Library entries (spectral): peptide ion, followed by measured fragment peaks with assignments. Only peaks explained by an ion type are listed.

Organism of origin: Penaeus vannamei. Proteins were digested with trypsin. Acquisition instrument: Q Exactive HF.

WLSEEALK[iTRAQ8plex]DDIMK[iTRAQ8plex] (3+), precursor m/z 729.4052
(102.056,9) <Imm-E>
(159.092,68) <Imm-W>
(272.175,100) <a2+>
(300.171,21) <b2+>
(305.209,29) <whole tag>
(346.123,7) <internal SEE>
(387.201,8) <b3+>
(451.316,55) <y1+>
(582.358,36) <y2+>
(679.401,17) <y6++>
(695.441,15) <y3+>
(735.942,10) <y7++>
(771.463,13) <y8++>
(810.467,10) <y4+>
(925.497,19) <y5+>
(944.020,30) <y11++>
Reliability: very high